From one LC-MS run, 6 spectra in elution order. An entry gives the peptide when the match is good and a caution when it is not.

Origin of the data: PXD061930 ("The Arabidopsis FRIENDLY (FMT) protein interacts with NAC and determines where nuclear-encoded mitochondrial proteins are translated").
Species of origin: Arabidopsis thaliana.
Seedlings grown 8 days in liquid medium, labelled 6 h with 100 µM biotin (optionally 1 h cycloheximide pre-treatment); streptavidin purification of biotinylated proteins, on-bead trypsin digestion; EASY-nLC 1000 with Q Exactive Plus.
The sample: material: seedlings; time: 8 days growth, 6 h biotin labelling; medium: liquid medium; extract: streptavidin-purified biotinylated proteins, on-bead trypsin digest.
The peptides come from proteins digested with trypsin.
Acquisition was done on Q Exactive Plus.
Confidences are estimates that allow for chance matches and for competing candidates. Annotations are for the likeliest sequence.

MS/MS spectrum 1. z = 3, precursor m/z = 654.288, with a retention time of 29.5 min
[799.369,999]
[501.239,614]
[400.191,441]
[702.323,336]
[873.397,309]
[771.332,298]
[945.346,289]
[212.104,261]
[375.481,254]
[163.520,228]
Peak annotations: 501.239 is y(4)+, 702.323 is y(6)+ +NS, 799.369 is y(7)+ +P, 400.191 is y(7)++, 873.397 is b(8)+, 212.104 is int. PN
Interpretation: LSKEQGDDDSSPNSPNDR
ID confidence: tentative, 60%

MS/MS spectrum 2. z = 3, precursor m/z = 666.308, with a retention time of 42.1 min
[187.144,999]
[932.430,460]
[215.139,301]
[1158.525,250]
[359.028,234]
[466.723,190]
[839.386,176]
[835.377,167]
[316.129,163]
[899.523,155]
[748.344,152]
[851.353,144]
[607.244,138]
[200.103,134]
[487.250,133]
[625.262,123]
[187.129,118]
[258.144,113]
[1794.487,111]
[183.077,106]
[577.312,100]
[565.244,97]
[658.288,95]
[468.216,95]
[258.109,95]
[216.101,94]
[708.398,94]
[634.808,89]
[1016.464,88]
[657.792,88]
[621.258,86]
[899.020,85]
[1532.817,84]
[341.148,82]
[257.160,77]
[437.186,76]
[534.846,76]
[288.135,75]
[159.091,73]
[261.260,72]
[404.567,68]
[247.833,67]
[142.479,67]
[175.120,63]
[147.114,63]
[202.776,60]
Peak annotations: 147.114 is y(1)+ +K, 487.250 is y(4)+ +PDQ, 748.344 is y(7)+ +SSS, 835.377 is y(8)+ +S, 932.430 is y(9)+ +P, 466.723 is y(9)++, 1158.525 is y(11)+ +PE, 215.139 is b(2)+ +TL, 839.386 is b(7)+, 257.160 is y(2)-H2O+, 258.144 is y(2)-NH3+, 187.144 is a(2)+
Interpretation: TLETEHQPEPSSSSPDQK
ID confidence: fairly confident, 90%

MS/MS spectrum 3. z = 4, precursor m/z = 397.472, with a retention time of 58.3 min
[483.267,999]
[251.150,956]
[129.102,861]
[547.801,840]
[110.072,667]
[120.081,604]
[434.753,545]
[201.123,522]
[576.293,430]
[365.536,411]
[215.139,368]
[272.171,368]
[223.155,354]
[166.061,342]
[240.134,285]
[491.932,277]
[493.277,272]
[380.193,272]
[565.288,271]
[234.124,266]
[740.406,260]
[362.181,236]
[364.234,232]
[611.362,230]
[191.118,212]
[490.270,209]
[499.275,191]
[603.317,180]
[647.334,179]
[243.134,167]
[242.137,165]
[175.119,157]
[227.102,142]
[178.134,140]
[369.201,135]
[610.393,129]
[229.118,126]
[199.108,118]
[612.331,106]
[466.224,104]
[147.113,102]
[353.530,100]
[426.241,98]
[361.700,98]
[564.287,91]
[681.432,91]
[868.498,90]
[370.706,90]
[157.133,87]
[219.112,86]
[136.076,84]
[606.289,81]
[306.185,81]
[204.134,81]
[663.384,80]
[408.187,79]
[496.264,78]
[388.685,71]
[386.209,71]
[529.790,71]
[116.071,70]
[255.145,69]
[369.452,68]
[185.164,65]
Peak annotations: 175.119 is y(1)+ +R, 272.171 is y(2)+ +P, 483.267 is y(4)+ +PN, 242.137 is y(4)++, 611.362 is y(5)+ +K, 306.185 is y(5)++, 740.406 is y(6)+ +E, 370.706 is y(6)++, 868.498 is y(7)+ +K, 434.753 is y(7)++, 499.275 is y(8)++ +E, 547.801 is y(9)++ +P, 365.536 is y(9)+++, 491.932 is y(12)+++ +HLE, 369.201 is y(12)++++, 251.150 is b(2)+ +LH, 364.234 is b(3)+ +L, 493.277 is b(4)+ +E, 255.145 is y(2)-NH3+, 361.700 is y(6)-H2O++, 426.241 is y(7)-NH3++, 490.270 is y(8)-H2O++, 603.317 is y(10)-H2O++, 223.155 is a(2)+, 199.108 is int. EP-CO, 215.139 is int. LE-CO, 227.102 is int. EP, 243.134 is int. LE, 362.181 is int. HLE-H2O, 380.193 is int. HLE, 612.331 is int. PEKEK, 110.072 is imm H, 369.452 is y(12)++++ iso1
Interpretation: LHLEPEKEKPNPR
ID confidence: confident, 99%

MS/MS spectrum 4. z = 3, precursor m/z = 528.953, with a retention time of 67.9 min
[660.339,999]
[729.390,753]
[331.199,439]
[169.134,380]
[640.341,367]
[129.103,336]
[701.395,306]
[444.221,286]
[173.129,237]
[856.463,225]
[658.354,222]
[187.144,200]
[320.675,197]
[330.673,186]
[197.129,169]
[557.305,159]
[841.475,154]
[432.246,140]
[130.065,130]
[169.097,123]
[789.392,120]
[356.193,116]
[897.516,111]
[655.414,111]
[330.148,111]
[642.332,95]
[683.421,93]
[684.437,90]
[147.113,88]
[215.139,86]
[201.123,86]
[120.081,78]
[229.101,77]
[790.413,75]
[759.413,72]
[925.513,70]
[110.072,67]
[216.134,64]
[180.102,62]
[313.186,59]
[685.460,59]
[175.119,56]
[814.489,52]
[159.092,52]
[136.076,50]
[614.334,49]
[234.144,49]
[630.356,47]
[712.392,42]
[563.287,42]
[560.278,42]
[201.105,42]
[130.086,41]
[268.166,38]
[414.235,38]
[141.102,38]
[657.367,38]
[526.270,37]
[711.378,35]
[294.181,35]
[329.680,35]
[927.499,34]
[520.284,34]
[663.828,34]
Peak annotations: 147.113 is y(1)+ +K, 234.144 is y(2)+ +S, 331.199 is y(3)+ +P, 432.246 is y(4)+ +T, 563.287 is y(5)+ +M, 660.339 is y(6)+ +P, 330.673 is y(6)++, 759.413 is y(7)+ +V, 856.463 is y(8)+ +P, 927.499 is y(9)+ +A, 444.221 is b(4)+, 557.305 is b(5)+ +I, 658.354 is b(6)+ +T, 329.680 is b(6)++, 729.390 is b(7)+ +A, 925.513 is b(9)+ +PV, 129.103 is y(1)-H2O+, 130.086 is y(1)-NH3+, 216.134 is y(2)-H2O+, 313.186 is y(3)-H2O+, 414.235 is y(4)-H2O+, 642.332 is y(6)-H2O+, 640.341 is b(6)-H2O+, 320.675 is b(6)-H2O++, 711.378 is b(7)-H2O+, 356.193 is b(7)-H2O++, 630.356 is a(6)+, 701.395 is a(7)+, 897.516 is a(9)+, 141.102 is int. AP-CO, 169.097 is int. AP, 169.134 is int. PV-CO, 187.144 is int. IT-CO, 197.129 is int. PV, 201.105 is int. PM-CO, 215.139 is int. IT, 229.101 is int. PM, 268.166 is int. APV, 294.181 is int. PVP, 330.148 is int. PMT, 526.270 is int. PVPMT
Interpretation: RGTEITAPVPMTPSK
ID confidence: confident, 99%

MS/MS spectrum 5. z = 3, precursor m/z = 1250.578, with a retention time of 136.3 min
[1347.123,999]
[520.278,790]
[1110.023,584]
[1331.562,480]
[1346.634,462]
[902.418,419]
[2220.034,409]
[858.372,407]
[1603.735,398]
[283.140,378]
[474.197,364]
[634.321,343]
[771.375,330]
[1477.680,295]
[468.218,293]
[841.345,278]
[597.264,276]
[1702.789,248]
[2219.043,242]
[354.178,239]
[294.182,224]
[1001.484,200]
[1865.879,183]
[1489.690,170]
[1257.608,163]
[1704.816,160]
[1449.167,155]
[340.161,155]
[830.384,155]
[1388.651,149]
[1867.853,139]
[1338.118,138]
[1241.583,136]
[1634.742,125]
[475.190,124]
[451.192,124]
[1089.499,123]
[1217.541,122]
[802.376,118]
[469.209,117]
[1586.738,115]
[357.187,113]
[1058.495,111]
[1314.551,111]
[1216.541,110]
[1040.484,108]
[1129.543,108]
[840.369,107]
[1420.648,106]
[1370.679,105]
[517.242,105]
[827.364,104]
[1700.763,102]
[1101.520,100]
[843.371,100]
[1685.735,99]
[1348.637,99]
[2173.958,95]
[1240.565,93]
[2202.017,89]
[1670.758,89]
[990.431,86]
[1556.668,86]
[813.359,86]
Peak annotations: 294.182 is y(2)+ +FK, 520.278 is y(4)+ +PE, 634.321 is y(5)+ +N, 771.375 is y(6)+ +H, 902.418 is y(7)+ +M, 1001.484 is y(8)+ +V, 1129.543 is y(9)+ +Q, 1257.608 is y(10)+ +Q, 1388.651 is y(11)+ +M, 1489.690 is y(12)+ +T, 1603.735 is y(13)+ +N, 802.376 is y(13)++, 1702.789 is y(14)+ +V, 1865.879 is y(15)+ +Y, 2219.043 is y(18)+ +PQQ, 1110.023 is y(18)++, 1346.634 is y(22)++, 1058.495 is b(11)+, 1240.565 is y(10)-NH3+, 1586.738 is y(13)-NH3+, 2202.017 is y(18)-NH3+, 1101.520 is y(18)-NH3++, 1338.118 is y(22)-NH3++, 1040.484 is b(11)-H2O+, 1867.853 is b(18)-NH3+, 283.140 is int. PNA, 340.161 is int. PNAG, 354.178 is int. PQQ, 468.218 is int. PNAGQ, 474.197 is int. PNFD, 517.242 is int. PQQY, 597.264 is int. PNAGQE, 2220.034 is y(18)+ iso1
Interpretation: SIPNAGQEGGFPNFDPQQYVNTMQQVMHNPEFK
ID confidence: fairly confident, 90%

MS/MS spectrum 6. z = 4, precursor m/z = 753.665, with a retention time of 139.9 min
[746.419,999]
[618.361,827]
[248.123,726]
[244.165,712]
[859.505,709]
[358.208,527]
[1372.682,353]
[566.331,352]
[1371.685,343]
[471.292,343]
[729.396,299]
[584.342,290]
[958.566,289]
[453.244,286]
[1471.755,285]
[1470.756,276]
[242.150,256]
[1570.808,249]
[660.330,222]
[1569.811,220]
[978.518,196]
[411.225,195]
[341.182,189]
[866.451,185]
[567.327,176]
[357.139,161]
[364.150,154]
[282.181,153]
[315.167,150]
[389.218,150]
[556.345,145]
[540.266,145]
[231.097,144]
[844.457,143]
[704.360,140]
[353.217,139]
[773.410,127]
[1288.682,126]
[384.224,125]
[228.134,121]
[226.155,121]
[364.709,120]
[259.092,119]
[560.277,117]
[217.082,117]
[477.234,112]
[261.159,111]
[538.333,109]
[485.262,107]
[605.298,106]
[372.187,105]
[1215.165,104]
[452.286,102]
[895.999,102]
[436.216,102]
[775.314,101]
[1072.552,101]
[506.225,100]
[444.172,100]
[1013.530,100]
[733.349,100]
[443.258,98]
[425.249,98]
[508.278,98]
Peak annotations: 244.165 is y(2)+ +PK, 358.208 is y(3)+ +N, 471.292 is y(4)+ +I, 618.361 is y(5)+ +F, 746.419 is y(6)+ +Q, 859.505 is y(7)+ +I, 958.566 is y(8)+ +V, 384.224 is b(4)+, 584.342 is b(6)+ +SI, 226.155 is y(2)-H2O+, 341.182 is y(3)-NH3+, 729.396 is y(6)-NH3+, 453.244 is b(5)-H2O+, 566.331 is b(6)-H2O+, 556.345 is a(6)+, 228.134 is int. NI, 231.097 is int. EE-CO, 242.150 is int. IQ, 259.092 is int. EE, 261.159 is int. IF, 282.181 is int. IPA, 315.167 is int. NSI, 389.218 is int. IQF, 411.225 is int. PAIE, 506.225 is int. FKDD, 540.266 is int. PAIEE
Interpretation: IGVNSIPAIEEVNIFKDDVVIQFINPK
ID confidence: fairly confident, 90%